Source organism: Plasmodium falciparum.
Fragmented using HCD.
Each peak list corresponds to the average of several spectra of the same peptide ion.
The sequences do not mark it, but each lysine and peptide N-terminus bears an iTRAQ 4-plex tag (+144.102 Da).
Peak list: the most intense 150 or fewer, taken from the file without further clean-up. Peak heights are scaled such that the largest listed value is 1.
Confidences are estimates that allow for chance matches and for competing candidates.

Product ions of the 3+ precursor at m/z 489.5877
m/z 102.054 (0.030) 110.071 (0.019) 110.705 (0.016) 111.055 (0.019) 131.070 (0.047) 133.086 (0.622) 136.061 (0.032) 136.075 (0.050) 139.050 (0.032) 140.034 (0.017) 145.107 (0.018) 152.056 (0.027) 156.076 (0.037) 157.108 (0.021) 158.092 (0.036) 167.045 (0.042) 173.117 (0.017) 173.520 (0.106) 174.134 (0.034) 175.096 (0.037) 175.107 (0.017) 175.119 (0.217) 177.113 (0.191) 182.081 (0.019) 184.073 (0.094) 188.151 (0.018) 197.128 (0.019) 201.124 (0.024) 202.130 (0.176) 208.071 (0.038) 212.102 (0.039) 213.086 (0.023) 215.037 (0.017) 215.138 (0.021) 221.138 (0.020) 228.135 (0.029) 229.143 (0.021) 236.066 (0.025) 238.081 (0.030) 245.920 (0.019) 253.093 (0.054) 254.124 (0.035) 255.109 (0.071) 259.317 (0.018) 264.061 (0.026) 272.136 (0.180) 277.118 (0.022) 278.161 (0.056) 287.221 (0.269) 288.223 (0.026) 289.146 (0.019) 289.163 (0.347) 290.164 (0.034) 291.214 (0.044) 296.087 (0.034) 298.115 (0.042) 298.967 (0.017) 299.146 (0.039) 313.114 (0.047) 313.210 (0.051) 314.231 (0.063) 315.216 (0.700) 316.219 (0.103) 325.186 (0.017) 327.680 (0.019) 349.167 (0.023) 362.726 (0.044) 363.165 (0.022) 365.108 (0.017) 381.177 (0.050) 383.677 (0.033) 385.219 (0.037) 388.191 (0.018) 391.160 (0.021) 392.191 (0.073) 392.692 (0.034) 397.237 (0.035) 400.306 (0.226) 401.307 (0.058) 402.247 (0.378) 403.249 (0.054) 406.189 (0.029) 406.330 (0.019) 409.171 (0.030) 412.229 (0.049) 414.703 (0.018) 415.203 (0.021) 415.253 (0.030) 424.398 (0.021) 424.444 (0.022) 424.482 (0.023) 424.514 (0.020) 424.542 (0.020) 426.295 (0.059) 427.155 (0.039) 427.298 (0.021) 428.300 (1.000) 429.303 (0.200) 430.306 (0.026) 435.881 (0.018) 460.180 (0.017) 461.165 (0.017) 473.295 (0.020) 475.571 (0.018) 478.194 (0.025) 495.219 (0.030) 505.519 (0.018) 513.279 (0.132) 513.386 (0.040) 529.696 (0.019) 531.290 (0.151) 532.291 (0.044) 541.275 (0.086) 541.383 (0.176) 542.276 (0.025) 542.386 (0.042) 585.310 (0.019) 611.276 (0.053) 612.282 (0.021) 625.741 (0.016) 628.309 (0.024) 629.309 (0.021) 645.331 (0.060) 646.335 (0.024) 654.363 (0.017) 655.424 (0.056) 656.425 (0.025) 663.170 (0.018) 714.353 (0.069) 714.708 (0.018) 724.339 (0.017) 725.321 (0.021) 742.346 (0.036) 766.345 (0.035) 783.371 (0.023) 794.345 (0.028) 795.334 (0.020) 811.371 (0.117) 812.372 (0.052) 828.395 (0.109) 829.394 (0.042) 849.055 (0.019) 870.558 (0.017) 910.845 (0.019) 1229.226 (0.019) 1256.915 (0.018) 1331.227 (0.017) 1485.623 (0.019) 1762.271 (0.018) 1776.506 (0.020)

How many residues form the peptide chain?
11 residues.

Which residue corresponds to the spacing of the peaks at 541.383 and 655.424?
The distance between the peaks is 114.041, which fits the residue mass of asparagine (N), 114.043.

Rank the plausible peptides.
GILINS(ph)NEINR, probability 99%

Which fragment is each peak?
102.05 Imm-E | 145.11 whole tag | 157.11 y1-H2O | 158.09 y1-NH3 | 174.13 a1 | 175.12 y1 | 202.13 b1 | 228.14 int. IN | 272.14 y2-NH3 | 287.22 a2 | 288.22 a2 iso1 | 289.16 y2 | 290.16 y2 iso1 | 315.22 b2 | 316.22 b2 iso1 | 385.22 y3-NH3 | 400.31 a3 | 401.31 a3 iso1 | 402.25 y3 | 403.25 y3 iso1 | 414.70 y7-H3PO4 2+ | 428.30 b3 | 429.30 b3 iso1 | 430.31 b3 iso2 | 513.28 y4-H2O | 513.39 a4 | 531.29 y4 | 532.29 y4 iso1 | 541.38 b4 | 542.39 b4 iso1 | 628.31 y5-NH3 | 645.33 y5 | 646.34 y5 iso1 | 655.42 b5 | 656.43 b5 iso1 | 714.35 y6-H3PO4 | 828.40 y7-H3PO4 | 829.39 y7-H3PO4 iso1

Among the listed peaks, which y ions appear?
y1, y2, y3, y4 and y5.